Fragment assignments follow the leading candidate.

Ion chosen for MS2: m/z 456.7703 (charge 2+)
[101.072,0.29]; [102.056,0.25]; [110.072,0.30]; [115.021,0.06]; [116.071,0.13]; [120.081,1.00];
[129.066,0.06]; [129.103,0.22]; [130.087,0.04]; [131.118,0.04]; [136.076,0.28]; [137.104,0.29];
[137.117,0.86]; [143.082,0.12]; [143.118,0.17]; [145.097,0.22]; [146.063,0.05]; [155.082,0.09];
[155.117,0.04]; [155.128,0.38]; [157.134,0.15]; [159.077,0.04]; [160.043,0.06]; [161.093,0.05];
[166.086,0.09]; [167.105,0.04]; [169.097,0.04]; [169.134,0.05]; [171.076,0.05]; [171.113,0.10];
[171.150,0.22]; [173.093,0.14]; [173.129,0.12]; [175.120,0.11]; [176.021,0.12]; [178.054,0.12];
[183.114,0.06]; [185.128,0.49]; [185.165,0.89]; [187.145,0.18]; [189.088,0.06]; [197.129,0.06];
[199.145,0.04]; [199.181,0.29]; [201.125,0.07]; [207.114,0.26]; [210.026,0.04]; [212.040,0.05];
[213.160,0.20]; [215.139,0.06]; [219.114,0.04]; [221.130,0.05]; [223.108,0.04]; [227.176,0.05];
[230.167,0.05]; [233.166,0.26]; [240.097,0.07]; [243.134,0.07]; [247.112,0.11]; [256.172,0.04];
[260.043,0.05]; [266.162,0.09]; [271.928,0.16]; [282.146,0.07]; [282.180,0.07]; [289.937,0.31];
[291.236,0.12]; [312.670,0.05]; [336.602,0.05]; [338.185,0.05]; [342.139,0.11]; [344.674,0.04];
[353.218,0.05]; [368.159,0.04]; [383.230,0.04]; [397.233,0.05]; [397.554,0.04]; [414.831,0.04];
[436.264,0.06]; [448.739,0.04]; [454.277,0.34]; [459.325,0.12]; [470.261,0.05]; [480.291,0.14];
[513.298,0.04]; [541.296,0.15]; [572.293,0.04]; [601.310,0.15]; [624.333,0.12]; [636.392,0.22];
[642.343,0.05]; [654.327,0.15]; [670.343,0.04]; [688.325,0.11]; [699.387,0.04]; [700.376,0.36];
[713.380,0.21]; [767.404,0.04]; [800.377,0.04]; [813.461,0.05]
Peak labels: 137.117 = y1-H2O | 155.128 = y1 | 185.165 = a2 | 213.160 = b2 | 256.172 = y2 | 436.264 = y4-H2O | 454.277 = y4 | 601.310 = y5 | 700.376 = y6 | 813.461 = y7
Best candidate: VIVM[Oxidation]PTTK[Label:13C(6)15N(2)] (90%)
Modified residues: oxidation on M4 and a heavy SILAC label on K8
Chemical formula: C34[13C]6H73N7[15N]2O12S
Monoisotopic mass: 911.5241 Da
Precursor mass error: +2.1 ppm
Cleavages seen: 6 of 7
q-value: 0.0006
Protein: Isoleucine--tRNA ligase, mitochondrial (IARS2, Q9NSE4)
Location: 977-984
Neutral mass: 911.526 Da
Order taken from the database: P5-T6

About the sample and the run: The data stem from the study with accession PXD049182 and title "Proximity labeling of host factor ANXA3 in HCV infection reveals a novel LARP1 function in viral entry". Recorded for this sample: organism: Homo sapiens; hepatitis C virus; strain: Huh7.5; material: cell lysate streptavidin pull-down; extract: biotinylated proteins, streptavidin enrichment, in-gel trypsin digest. The enzyme used for digestion was trypsin. The instrument in this experiment was Q Exactive; ions were fragmented by HCD.